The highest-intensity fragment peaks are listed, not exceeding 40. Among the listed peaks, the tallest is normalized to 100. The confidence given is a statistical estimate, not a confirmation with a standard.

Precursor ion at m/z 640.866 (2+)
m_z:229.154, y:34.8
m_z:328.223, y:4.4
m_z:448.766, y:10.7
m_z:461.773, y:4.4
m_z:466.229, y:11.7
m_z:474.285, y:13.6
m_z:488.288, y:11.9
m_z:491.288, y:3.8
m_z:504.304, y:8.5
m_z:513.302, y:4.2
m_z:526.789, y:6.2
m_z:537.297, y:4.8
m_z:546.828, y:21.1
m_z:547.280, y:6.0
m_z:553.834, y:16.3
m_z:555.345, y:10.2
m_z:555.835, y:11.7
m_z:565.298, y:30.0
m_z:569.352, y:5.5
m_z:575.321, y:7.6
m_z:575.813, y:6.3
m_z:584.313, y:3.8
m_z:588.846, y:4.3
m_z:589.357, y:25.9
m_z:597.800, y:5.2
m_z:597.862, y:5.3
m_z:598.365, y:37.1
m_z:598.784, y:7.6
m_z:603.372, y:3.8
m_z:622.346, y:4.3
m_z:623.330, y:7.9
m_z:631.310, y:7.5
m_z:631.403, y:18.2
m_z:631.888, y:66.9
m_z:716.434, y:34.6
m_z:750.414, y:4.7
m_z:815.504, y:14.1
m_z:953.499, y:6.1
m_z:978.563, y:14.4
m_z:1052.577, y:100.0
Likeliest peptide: SSKYVPKYVPL - high, 99%
PTMs: none; Elemental formula: C62H97N13O16; Calculated monoisotopic mass: 1279.7176 Da; Cleavages seen: 8 of 10; Observed mass: 1279.717 Da; Stretches of unproven order: P6-K7
Peak assignments: 229.154 y2; 328.223 y3; 466.229 b4; 488.288 int KYVP; 491.288 y4; 526.789 b9^2; 553.834 y9^2; 565.298 b5; 575.321 b10^2; 716.434 y6; 815.504 y7; 978.563 y8; 1052.577 b9

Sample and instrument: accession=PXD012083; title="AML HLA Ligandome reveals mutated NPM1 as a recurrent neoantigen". The sample originates from Homo sapiens. Conditions of this sample: material: peripheral blood mononuclear cells; clinical group: acute myeloid leukemia; extract: HLA-bound peptides (immunoprecipitation). The peptides were not produced by a protease digestion step. Fragmentation: CID.